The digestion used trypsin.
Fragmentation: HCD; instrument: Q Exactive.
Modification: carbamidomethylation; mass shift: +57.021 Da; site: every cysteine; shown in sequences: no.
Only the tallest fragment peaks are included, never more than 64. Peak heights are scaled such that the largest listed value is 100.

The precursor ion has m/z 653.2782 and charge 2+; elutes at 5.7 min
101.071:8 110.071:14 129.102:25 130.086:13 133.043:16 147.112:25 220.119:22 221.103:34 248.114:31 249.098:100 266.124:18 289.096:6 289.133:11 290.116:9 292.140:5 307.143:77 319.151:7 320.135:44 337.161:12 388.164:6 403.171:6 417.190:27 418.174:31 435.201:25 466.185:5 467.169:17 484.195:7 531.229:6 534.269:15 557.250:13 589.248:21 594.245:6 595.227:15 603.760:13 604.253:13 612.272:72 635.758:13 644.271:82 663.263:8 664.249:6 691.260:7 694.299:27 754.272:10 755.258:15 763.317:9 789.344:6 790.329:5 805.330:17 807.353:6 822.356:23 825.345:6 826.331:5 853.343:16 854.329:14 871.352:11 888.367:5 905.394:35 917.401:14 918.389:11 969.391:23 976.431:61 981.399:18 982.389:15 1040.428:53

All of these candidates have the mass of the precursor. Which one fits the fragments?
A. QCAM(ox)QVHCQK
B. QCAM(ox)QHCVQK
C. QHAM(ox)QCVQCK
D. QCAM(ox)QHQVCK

QHAM(ox)QCVQCK, option C. Totals of matched b and y ions: 5 for A, 4 for B, 13 for C and 5 for D.

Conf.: secure
What each peak is: {"a1": 101.071, "H immonium": 110.071, "y1-H2O": 129.102, "y1-NH3": 130.086, "C(cam) immonium": 133.043, "y1": 147.112, "b2-H2O": 248.114, "b2-NH3": 249.098, "b2": 266.124, "internal-QC": 289.096, "y2-H2O": 289.133, "y2-NH3": 290.116, "y2": 307.143, "b3-H2O": 319.151, "b3-NH3": 320.135, "b3": 337.161, "internal-QCV": 388.164, "y6-NH3 2+": 403.171, "y3-H2O": 417.190, "y3-NH3": 418.174, "y3": 435.201, "b4-H2O": 466.185, "b4-NH3": 467.169, "b4": 484.195, "y4": 534.269, "y9-CH4SO 2+": 557.250, "y9 2+": 589.248, "b5-H2O": 594.245, "b5-NH3": 595.227, "p-H2O 2+": 644.271, "y5": 694.299, "b6-H2O": 754.272, "b6-NH3": 755.258, "y6-NH3": 805.330, "b7-CH4SO": 807.353, "y6": 822.356, "b7-H2O": 853.343, "b7-NH3": 854.329, "b7": 871.352, "y7-CH4SO": 905.394, "y7": 969.391, "y8-CH4SO": 976.431, "b8-H2O": 981.399, "b8-NH3": 982.389, "y8": 1040.428}